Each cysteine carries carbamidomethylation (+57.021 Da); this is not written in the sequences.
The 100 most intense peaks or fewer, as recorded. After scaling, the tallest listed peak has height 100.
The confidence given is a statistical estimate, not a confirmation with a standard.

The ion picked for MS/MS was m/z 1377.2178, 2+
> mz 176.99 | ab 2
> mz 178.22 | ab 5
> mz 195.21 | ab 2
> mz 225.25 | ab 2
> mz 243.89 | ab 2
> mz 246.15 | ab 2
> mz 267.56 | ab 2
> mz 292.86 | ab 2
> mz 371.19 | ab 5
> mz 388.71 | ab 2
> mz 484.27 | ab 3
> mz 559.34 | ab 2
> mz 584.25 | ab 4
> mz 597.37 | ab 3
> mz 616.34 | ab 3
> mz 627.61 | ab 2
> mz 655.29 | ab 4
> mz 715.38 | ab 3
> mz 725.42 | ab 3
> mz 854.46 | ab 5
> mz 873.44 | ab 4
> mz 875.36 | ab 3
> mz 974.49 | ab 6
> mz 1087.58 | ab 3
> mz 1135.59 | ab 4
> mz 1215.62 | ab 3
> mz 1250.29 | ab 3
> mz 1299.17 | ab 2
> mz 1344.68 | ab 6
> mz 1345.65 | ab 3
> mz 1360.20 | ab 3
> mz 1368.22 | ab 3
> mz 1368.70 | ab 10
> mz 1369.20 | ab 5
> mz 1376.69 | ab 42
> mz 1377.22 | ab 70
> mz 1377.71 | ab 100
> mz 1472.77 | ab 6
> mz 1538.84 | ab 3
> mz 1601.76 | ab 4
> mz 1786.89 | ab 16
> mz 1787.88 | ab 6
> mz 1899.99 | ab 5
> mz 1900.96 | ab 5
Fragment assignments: 246.15 (y2) | 616.34 (y5) | 873.44 (y7) | 974.49 (y8) | 1087.58 (y9) | 1215.62 (y10) | 1344.68 (y11) | 1472.77 (y12) | 1786.89 (y15) | 1899.99 (y16) | 1135.59 (y19++) | 484.27 (b4) | 597.37 (b5) | 725.42 (b6) | 854.46 (b7) | 1538.84 (b13) | 1368.22 (p-H2O++) | 1368.70 (p-NH3++) | 1377.22 (p++) | 371.19 (internal LEQ) | 1369.20 (p-NH3++ isotope) | 1377.71 (p++ isotope) | 1787.88 (y15 isotope)
Shortlist: {"LLEQLQEIGQEKEQLTQELQEAR": "99%"}
Calculated monoisotopic mass: 2752.4243 Da
Precursor error: -1.2 ppm
Matched intensity: 74%
Bond coverage: 13 of 22
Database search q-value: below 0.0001
Species: Homo sapiens

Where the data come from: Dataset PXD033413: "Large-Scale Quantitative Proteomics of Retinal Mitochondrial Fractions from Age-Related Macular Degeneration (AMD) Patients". Taxon: Homo sapiens. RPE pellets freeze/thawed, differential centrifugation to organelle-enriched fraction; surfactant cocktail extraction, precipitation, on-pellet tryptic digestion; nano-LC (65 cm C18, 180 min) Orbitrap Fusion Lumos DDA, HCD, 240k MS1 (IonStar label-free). Conditions of this sample: material: retinal pigment epithelium, organelle-enriched fraction; clinical group: early AMD (Minnesota Grading System stage 2). Cleaved with trypsin. Run on Orbitrap Fusion Lumos.